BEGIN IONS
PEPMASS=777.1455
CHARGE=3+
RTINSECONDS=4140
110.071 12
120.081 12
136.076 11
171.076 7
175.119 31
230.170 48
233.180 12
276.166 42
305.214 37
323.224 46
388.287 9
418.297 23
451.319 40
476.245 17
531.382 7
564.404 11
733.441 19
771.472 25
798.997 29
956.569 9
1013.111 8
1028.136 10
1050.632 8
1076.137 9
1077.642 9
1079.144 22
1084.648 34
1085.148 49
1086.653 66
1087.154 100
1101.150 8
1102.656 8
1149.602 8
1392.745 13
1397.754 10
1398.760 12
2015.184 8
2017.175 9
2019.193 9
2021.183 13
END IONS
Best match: [TMTpro]-LLSDK[TMTpro]LK[TMTpro]E[Methyl]AETR
Confidence: strong, 85%
Chemical formula: C85[13C]21H184N20[15N]6O30 | Backbone bonds with an ion: 6 of 11 | Measured neutral mass: 2328.415 Da | Order not fixed by the main ion series: S3-D4, K5-E8, A9-E10
Marked peaks:
- y1, 175.119
- y2, 276.166
- y4, 476.245
- y8^2, 798.997
- y11^2, 956.569
- b1, 418.297
- b2, 531.382
- b4, 733.441
- precursor-NH3^3, 771.472
- intact tag, 305.214

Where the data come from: Source organism: Homo sapiens. Digested with trypsin. Instrument: Orbitrap Exploris 480 (fragmentation by HCD).